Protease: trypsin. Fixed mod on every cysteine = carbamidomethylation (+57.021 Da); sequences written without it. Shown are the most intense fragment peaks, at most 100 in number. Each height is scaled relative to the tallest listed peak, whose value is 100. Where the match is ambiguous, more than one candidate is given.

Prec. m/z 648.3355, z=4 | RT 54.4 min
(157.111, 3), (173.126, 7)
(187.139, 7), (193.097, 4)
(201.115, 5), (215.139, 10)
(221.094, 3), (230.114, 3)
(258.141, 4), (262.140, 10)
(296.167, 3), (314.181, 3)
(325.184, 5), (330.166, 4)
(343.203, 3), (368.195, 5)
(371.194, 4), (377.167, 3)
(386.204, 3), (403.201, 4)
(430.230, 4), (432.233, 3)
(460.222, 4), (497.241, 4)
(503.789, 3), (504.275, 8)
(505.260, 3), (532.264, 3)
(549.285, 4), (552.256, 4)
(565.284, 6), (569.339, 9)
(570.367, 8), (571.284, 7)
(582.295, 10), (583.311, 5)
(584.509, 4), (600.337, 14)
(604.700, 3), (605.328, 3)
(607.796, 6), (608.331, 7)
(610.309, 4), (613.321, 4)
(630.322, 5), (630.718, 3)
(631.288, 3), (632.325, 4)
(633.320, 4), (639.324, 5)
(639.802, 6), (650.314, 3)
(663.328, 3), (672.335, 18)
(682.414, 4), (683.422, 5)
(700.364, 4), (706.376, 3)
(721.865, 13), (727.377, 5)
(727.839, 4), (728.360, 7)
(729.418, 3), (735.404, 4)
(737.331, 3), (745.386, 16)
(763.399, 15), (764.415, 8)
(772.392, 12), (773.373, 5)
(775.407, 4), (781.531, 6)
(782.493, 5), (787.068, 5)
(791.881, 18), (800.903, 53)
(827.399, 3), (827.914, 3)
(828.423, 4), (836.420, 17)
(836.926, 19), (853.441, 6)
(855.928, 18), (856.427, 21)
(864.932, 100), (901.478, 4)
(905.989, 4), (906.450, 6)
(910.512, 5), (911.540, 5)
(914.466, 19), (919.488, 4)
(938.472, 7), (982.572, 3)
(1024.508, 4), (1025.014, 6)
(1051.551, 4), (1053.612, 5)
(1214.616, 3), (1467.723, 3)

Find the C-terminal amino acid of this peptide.
K (lysine).

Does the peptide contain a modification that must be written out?
No modifications to list.

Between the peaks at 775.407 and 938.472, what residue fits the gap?
The peaks are 163.065 apart, matching tyrosine (Y) with residue mass 163.063.

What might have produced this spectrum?
LTQSLGYVGAGTVEYLYNRKDDK
How sure: very strong, 99%
Close rivals: nothing close

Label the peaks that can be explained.
| m/z | ion |
|---|---|
| 864.932 | y(15)^2 |
| 800.903 | y(13)^2 |
| 856.427 | y(15)-NH3^2 |
| 836.926 | y(14)^2 M+1 |
| 914.466 | y(16)^2 |
| 855.928 | y(15)-H2O^2 |
| 672.335 | y(10)^2 |
| 836.420 | y(14)^2 |
| 745.386 | b(7)-H2O |
| 763.399 | b(7) |
| 600.337 | b(6) |
| 721.865 | y(11)^2 |
| 772.392 | y(12)^2 |
| 262.140 | y(2) |
| 215.139 | b(2) |
| 938.472 | y(7) |
| 1025.014 | y(18)^2 M+1 |
| 583.311 | b(6)-NH3 |
| 325.184 | b(3)-H2O |
| 1051.551 | y(8) |
| 735.404 | a(7) |
| 919.488 | b(9) |
| 828.423 | y(14)-NH3^2 M+1 |
| 330.166 | internal TVE |
| 1024.508 | y(18)^2 |
| 193.097 | internal GY-CO |
| 430.230 | b(4) |
| 901.478 | b(9)-H2O |
| 775.407 | y(6) |
| 221.094 | internal GY |
| 505.260 | y(4) |
| 230.114 | internal TQ |
| 663.328 | y(10)-H2O^2 |
| 1214.616 | y(9) |
| 377.167 | y(3) |
| 827.914 | y(14)-NH3^2 |
| 386.204 | internal QSLG |

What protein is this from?
Acetyl-CoA carboxylase ACC1 (ACC1, S8FE00), residues 628 to 650.

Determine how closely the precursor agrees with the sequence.
The calculated m/z equals 648.3341; accordingly, the error equals +2.1 ppm.